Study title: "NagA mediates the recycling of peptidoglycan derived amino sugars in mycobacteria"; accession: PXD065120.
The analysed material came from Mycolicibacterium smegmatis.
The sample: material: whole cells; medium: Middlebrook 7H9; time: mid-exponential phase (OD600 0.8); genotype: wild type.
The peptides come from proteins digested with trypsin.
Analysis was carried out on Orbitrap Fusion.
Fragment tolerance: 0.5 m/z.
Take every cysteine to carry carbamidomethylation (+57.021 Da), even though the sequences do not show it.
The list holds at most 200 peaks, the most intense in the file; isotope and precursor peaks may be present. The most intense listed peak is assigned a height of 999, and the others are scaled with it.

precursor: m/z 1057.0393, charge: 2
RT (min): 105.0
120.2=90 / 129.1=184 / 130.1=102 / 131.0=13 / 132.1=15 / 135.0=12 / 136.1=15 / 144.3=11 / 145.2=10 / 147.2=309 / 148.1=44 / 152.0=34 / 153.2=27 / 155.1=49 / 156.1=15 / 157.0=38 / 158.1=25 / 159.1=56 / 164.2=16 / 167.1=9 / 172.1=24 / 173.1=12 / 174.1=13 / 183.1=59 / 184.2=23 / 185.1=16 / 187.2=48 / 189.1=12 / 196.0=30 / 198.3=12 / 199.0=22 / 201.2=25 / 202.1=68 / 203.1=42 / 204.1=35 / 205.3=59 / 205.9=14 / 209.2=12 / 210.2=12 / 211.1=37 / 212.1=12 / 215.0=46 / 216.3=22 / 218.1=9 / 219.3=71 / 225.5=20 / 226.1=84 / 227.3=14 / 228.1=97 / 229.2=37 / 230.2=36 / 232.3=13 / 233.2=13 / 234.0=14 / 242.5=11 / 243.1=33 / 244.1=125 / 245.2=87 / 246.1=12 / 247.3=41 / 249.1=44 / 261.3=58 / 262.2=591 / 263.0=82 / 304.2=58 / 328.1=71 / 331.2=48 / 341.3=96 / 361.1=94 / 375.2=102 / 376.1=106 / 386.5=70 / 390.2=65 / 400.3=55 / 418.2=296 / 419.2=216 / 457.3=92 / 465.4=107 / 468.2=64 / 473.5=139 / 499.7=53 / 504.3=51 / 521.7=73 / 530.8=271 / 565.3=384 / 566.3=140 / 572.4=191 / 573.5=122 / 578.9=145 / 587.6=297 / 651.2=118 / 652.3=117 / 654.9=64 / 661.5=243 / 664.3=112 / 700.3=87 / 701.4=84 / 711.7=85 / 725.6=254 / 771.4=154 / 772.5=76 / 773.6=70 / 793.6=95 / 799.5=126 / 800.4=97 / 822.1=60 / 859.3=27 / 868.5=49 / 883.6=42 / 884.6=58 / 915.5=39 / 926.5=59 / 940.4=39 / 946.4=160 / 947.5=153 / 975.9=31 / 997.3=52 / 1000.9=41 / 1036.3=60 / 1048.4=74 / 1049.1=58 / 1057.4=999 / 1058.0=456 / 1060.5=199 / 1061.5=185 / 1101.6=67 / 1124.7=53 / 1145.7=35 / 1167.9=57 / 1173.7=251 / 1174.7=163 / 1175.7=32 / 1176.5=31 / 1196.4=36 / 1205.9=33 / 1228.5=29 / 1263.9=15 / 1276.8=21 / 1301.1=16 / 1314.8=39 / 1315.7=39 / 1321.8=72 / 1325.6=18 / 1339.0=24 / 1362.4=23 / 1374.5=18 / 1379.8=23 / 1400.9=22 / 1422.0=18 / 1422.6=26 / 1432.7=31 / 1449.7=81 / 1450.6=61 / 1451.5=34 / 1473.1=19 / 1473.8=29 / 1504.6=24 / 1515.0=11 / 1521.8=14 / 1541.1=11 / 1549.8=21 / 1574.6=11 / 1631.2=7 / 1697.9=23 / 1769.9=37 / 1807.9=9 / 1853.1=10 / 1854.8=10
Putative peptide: SNVRDQVFNLFEVFGVDK
Match probability: 0.99
Mods: none
Elemental formula: C96H145N25O29
Precursor mass error: +0.0 ppm
Intensity explained: 40%
From protein: Broad-specificity linear acyl-CoA dehydrogenase FadE5 (fadE5, Q3L887)
Position in protein: 6-23
Precursor neutral mass: 2112.064 Da
Stretches of unproven order: S1-N2, V3-R4, G15-V16
Ions assigned: 147.2 y1, 262.2 y2, 418.2 y4, 565.3 y5, 664.3 y6, 793.6 y7, 940.4 y8, 1314.8 y11, 202.1 b2, 457.3 b4, 572.4 b5, 700.3 b6, 799.5 b7, 946.4 b8, 1060.5 b9, 530.8 b9^2, 1173.7 b10, 587.6 b10^2, 1449.7 b12, 725.6 b12^2, 926.5 b16^2, 129.1 y1-H2O, 244.1 y2-H2O, 400.3 y4-H2O, 1432.7 b12-NH3, 174.1 a2, 1145.7 a10, 771.4 y13^2 or a7, 1048.4 parent-H2O^2, 120.2 imm F, 566.3 y5 iso1, 1174.7 b10 iso1, 1315.7 y11 iso1, 1450.6 b12 iso1